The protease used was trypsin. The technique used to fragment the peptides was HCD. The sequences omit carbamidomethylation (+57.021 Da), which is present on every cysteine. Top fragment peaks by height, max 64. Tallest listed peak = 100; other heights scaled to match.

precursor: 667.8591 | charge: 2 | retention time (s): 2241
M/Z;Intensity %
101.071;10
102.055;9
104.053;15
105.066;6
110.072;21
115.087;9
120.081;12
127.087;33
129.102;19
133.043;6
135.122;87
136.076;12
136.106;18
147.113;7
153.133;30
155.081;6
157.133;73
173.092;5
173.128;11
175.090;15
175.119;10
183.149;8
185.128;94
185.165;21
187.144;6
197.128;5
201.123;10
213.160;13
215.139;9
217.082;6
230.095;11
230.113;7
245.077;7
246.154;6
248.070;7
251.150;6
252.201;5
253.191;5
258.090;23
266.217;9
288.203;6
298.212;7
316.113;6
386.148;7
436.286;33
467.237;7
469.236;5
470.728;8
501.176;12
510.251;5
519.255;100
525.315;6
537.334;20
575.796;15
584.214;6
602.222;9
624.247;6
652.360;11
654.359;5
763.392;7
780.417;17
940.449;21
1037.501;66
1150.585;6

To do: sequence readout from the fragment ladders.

Precursor m/z 667.8591, charge 2+, neutral mass 1333.704 Da.

Series: y; read from: C-terminus; start: water plus a proton (19.018):
y1 153.133: +134.115 = K(+6.02)
y2 252.201: +99.068 = V
y4 436.286: +184.085 = a gap that may be P + S (this step gives no order)
y5 537.334: +101.048 = T
y6 652.360: +115.026 = D
y7 780.417: +128.057 = Q
y8 940.449: +160.032 = C(+57.02)
y9 1037.501: +97.052 = P
y10 1150.585: +113.084 = L/I
Difference between MH+ and the last y ion: 184.13 = a gap that may be A + L/I (this step gives no order)

The b-ion series, read from the N-terminus, with a start of 1.007 (one proton):
b2 185.128: +184.121 = a gap that may be A + L/I (this step gives no order)
b3 298.212: +113.084 = L/I

Combined: (184.121 Da)LPCQDT(184.085 Da)VK[Label:13C(6)]. These steps give only the mass of each gap. I and L are not distinguished.

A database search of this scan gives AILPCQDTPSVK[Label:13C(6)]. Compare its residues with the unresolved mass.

AI weighs 184.121, for the gap of 184.121.
PS weighs 184.085, for the gap of 184.085.
Total: 1333.701 Da calculated, 1333.704 Da from the precursor.

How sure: confident, 99%
Peak labels:
ion	m/z
y1	153.13
y2	252.20
y4	436.29
y5	537.33
y6	652.36
y7	780.42
y8	940.45
y8++	470.73
y9	1037.50
y9++	519.26
y10	1150.59
y10++	575.80
b2	185.13
b3	298.21
y1-H2O	135.12
y1-NH3	136.11
y7-NH3	763.39
y9-H2O++	510.25
a2	157.13
DT internal	217.08
PC-CO internal	230.10
PC internal	258.09
PCQ internal	386.15
PCQD internal	501.18
PCQDT internal	602.22
imm(Q)	101.07
imm(C(cam))	133.04